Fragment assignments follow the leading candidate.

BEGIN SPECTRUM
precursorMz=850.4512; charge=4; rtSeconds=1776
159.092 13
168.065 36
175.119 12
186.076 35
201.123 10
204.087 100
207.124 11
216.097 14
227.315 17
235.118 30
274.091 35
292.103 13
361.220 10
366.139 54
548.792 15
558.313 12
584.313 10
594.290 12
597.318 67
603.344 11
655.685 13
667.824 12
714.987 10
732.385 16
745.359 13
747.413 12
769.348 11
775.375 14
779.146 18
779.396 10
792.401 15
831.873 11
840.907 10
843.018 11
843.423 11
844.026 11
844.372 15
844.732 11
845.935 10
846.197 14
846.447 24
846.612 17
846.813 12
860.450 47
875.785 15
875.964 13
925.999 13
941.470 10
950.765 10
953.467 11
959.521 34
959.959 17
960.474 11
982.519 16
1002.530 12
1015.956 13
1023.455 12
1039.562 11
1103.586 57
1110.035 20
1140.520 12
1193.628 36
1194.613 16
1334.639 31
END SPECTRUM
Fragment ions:
175.12	y1+ +R
361.22	y3+ +VS
603.34	y5+ +IE
732.39	y6+ +E
860.45	y7+ +Q
959.52	y8+ +V
548.79	y9++ +H
1193.63	y10+ +P
597.32	y10++
775.38	b7+
1002.53	b9+ +KV
558.31	b10++ +I
747.41	b14++
875.96	b16++ +QE
584.31	b16+++
982.52	b18++ +VN
1103.59	b20++ +LE
843.42	y7-NH3+
846.20	precursor-NH3++++
846.45	precursor-NH3++++ isotope
Candidate: SPRPSSYKVILGAHQEVNLEPHVQEIEVSR 0.90
PTMs: none
Elemental formula: C149H240N44O47
Monoisotopic mass: 3397.7743 Da
Error: +0.4 ppm
Backbone bonds with an ion: 14 of 29
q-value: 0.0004
Measured neutral mass: 3397.776 Da

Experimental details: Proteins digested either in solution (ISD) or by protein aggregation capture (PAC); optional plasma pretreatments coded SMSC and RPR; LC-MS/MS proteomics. Recorded for this sample: material: plasma. Digestion: trypsin. For these spectra the fragmentation method was HCD.